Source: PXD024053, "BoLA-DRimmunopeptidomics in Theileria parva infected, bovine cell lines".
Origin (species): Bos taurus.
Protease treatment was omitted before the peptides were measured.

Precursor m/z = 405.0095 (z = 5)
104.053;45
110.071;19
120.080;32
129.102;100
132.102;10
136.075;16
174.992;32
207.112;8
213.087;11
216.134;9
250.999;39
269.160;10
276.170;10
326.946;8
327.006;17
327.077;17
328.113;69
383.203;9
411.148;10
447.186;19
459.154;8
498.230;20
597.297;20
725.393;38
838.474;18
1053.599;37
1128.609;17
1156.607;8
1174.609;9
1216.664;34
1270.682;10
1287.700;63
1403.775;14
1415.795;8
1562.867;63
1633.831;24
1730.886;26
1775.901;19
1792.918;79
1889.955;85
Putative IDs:
* MPDDFKAYSKIKVDNHL (99%)
Mods: none
Precursor error: +1.1 ppm
Matched intensity: 60%
Bonds covered: 13 of 16
Measured neutral mass: 2020.011 Da
Fragment annotation:
immonium M	104.05
immonium H	110.07
immonium F	120.08
y1	132.10
immonium Y	136.08
internal PD	213.09
internal SK	216.13
y2	269.16
internal FK	276.17
internal PDD	328.11
y3	383.20
b4	459.15
y4	498.23
y5	597.30
y6	725.39
y7	838.47
y9	1053.60
y10	1216.66
y11-NH3	1270.68
y11	1287.70
y12	1415.80
y13	1562.87
y15-NH3	1775.90
y15	1792.92